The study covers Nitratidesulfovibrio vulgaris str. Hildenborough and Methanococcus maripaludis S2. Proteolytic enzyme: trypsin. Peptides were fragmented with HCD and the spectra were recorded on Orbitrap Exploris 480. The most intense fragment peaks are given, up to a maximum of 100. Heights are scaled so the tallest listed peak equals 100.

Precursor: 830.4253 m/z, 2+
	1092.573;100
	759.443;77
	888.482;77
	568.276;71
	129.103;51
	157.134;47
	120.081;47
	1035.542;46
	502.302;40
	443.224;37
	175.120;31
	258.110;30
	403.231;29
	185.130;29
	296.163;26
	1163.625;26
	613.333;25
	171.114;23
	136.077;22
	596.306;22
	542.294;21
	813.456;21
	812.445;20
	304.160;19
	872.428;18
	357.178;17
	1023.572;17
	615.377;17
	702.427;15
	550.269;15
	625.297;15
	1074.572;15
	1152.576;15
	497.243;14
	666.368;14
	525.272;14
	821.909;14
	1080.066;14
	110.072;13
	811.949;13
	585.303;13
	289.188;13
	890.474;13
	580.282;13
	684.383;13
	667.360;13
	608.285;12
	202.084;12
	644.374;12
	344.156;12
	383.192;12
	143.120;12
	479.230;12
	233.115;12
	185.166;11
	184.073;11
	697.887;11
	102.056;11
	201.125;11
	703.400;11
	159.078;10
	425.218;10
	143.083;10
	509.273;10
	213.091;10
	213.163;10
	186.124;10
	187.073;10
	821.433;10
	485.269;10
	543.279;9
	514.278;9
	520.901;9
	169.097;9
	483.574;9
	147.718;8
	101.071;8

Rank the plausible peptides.
(pyro)-QIASNAGFEGSIVVER (confidence 99%)

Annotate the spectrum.
175.120: y1 +R
304.160: y2 +E
403.231: y3 +V
502.302: y4 +V
615.377: y5 +I
702.427: y6 +S
759.443: y7 +G
888.482: y8 +E
1035.542: y9 +F
1092.573: y10 +G
1163.625: y11 +A
296.163: b3 +(pyro)-QIA
383.192: b4 +S
497.243: b5 +N
568.276: b6 +A
625.297: b7 +G
485.269: y4-NH3
509.273: y9-H2O 2+
1074.572: y10-H2O
479.230: b5-H2O
550.269: b6-H2O
821.433: precursor-H2O 2+
821.909: precursor-NH3 2+
157.134: internal-IA-CO
159.078: internal-AS
184.073: internal-SN-H2O
185.130: internal-IA
185.166: internal-IV-CO
187.073: internal-EG
201.125: internal-SI
202.084: internal-SN
213.163: internal-IV
344.156: internal-ASNA
101.071: immonium Q
102.056: immonium E
120.081: immonium F

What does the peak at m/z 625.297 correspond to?
m/z 625.297 represents b7, namely the first 7 residues (QIASNAG), charge 1+.